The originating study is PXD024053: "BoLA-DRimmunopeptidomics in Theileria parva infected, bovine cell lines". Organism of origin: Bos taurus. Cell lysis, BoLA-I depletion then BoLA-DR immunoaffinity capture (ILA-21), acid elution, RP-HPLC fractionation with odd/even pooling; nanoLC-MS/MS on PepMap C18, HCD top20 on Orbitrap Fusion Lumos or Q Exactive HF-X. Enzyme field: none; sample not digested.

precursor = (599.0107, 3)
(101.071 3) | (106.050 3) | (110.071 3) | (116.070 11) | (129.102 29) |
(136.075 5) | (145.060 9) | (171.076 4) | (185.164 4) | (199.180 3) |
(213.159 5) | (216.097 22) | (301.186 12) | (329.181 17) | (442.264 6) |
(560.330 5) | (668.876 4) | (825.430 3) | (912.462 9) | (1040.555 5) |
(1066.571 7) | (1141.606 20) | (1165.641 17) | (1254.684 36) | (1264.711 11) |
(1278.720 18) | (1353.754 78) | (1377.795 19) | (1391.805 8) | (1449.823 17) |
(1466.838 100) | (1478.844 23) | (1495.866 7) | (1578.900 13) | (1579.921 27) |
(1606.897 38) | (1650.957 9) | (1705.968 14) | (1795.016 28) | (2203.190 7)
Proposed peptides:
  SGAIIVLTKSGRSAHQVA (99%)
Modified residues: none; Precursor error: -0.5 ppm; Explained intensity: 76%; Backbone bonds with an ion: 12 of 17; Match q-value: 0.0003; Measured neutral mass: 1794.010 Da; Order not fixed by the main ion series: S1-G2, G11-H15
Peaks accounted for:
825.430 y8
912.462 y9 +S
1040.555 y10 +K
1141.606 y11 +T
1254.684 y12 +L
1353.754 y13 +V
1466.838 y14 +I
1579.921 y15 +I
1650.957 y16 +A
145.060 b2 +SG
216.097 b3 +A
329.181 b4 +I
442.264 b5 +I
1478.844 b15
1606.897 b16 +Q
1705.968 b17 +V
1449.823 y14-NH3
301.186 a4
1578.900 a16
1795.016 prec
185.164 internal IV-CO
213.159 internal IV
101.071 Q immonium
110.071 H immonium